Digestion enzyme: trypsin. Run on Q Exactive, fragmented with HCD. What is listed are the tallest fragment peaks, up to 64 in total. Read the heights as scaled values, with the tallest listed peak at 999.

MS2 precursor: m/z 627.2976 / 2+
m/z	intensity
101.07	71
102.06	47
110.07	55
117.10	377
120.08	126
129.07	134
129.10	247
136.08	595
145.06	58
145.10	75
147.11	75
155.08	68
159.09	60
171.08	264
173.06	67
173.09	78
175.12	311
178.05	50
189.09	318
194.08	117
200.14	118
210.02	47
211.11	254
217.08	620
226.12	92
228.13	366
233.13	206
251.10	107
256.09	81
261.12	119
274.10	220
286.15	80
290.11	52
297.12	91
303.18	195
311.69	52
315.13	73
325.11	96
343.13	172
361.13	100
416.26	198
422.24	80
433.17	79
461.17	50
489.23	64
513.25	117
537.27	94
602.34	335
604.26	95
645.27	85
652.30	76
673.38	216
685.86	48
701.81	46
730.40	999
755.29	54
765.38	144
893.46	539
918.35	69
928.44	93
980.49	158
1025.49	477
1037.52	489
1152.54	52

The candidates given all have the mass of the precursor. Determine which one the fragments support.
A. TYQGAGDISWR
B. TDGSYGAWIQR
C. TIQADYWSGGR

B = TDGSYGAWIQR. Ion matches (b and y): 2 for A, 13 for B and 2 for C.

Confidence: high
Labelled peaks: y6 at 730.40, b2 at 217.08, imm Y at 136.08, y7 at 893.46, y9 at 1037.52, y4 at 602.34, a2 at 189.09, y1 at 175.12, b3 at 274.10, y5 at 673.38, y3 at 416.26, y2 at 303.18, b4-H2O at 343.13, y8 at 980.49, int(GA) at 129.07, int(SY) at 251.10, b4 at 361.13, b3-H2O at 256.09, y2-NH3 at 286.15, imm Q at 101.07, int(DG) at 173.06, imm W at 159.09, int(GS) at 145.06, y10 at 1152.54
Apparently also in the isolation window: VQPYLDDFQK/2 at m/z 626.81, with y1 at 147.11, b2 at 228.13, y3 at 422.24, y4 at 537.27, y6 at 765.38, y7 at 928.44, y8 at 1025.49